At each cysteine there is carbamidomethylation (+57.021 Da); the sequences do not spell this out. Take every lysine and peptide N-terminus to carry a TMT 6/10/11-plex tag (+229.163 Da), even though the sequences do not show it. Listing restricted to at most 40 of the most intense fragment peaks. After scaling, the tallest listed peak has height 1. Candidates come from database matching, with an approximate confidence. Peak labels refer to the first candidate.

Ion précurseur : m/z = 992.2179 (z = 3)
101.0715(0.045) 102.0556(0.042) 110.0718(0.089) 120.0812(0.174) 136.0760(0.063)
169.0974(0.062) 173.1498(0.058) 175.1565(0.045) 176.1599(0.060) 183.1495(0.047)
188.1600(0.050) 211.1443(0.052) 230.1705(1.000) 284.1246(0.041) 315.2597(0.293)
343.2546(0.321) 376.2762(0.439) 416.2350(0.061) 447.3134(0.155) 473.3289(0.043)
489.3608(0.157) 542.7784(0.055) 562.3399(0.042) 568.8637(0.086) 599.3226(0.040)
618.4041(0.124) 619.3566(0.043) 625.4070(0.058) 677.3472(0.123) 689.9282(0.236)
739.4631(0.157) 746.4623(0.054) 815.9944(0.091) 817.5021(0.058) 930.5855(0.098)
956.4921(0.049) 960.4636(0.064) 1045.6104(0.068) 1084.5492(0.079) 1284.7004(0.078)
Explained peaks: 376.2762 y1 +K, 489.3608 y2 +I, 618.4041 y3 +E, 746.4623 y4 +Q, 817.5021 y5 +A, 930.5855 y6 +L, 1045.6104 y7 +D, 815.9944 y10^2 +KID, 343.2546 b1 +L, 315.2597 a1, 101.0715 Imm-Q, 102.0556 Imm-E, 230.1705 intact tag
Putative IDs:
- LPPM[Oxidation]SEELSDKIDDLAQEIK	90%
PTMs: oxidation on M4; Precursor error: +4.4 ppm; Matched intensity: 57%; Bond coverage: 9 of 19; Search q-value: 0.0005; From protein: Laminin subunit alpha-2 (Lama2, Q60675); Location: 1859-1878; Species: Mus musculus; Stretches of unproven order: P2-D10, K11-D13

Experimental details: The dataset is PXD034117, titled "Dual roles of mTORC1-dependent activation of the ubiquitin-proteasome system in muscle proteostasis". Species of origin: Mus musculus. Experimental condition: material: skeletal muscle. Protease for the digest: trypsin. Tandem mass spectra were obtained on Q Exactive HF.